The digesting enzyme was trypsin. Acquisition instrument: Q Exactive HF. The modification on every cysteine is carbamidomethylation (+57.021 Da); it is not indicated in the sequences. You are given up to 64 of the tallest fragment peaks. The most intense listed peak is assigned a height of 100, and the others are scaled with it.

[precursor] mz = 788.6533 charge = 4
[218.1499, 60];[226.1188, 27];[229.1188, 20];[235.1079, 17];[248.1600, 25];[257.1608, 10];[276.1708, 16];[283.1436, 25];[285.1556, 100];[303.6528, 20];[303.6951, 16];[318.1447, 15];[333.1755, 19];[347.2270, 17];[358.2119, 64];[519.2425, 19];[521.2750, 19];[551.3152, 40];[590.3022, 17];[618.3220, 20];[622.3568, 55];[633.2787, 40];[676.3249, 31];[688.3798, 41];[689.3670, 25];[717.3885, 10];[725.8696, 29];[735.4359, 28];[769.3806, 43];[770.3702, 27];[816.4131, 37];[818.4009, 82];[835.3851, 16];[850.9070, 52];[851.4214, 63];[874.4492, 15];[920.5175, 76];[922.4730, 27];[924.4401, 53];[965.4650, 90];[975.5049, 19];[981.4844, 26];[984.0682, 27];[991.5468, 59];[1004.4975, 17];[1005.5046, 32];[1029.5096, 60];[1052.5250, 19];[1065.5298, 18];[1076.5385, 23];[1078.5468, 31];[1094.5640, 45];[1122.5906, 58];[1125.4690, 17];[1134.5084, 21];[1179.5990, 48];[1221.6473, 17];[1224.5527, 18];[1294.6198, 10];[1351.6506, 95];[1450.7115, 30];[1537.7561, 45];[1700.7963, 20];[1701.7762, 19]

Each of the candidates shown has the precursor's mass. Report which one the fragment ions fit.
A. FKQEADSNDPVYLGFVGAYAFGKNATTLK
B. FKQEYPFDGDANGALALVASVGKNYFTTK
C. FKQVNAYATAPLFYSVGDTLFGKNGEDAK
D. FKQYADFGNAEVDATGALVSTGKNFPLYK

Choose C, FKQVNAYATAPLFYSVGDTLFGKNGEDAK. Match counts for b and y ions: 1 for A, 3 for B, 25 for C and 1 for D.

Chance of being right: 0.90
Marked peaks:
218.1499	y2
333.1755	y3
519.2425	y5
633.2787	y6
818.4009	y8
965.4650	y9
1078.5468	y10
1179.5990	y11
590.3022	y11²⁺
1294.6198	y12
1351.6506	y13
676.3249	y13²⁺
1450.7115	y14
725.8696	y14²⁺
1537.7561	y15
769.3806	y15²⁺
1700.7963	y16
850.9070	y16²⁺
924.4401	y17²⁺
1029.5096	y19²⁺
276.1708	b2
688.3798	b6
922.4730	b8
1094.5640	b10
851.4214	b15²⁺
1005.5046	b9-H2O
1076.5385	b10-H2O
717.3885	b13-H2O²⁺
235.1079	AY internal
257.1608	KQ internal
358.2119	PLF internal
521.2750	PLFY internal
Probably co-isolated: NAVVDGDVDNGSVMAGQIAGFVTK, charge 3, m/z 788.72; its peaks: y2 248.1600, b3 285.1556, y3 347.2270, y5 551.3152, y6 622.3568, y7 735.4359, b8 770.3702, y9 920.5175, y11 1122.5906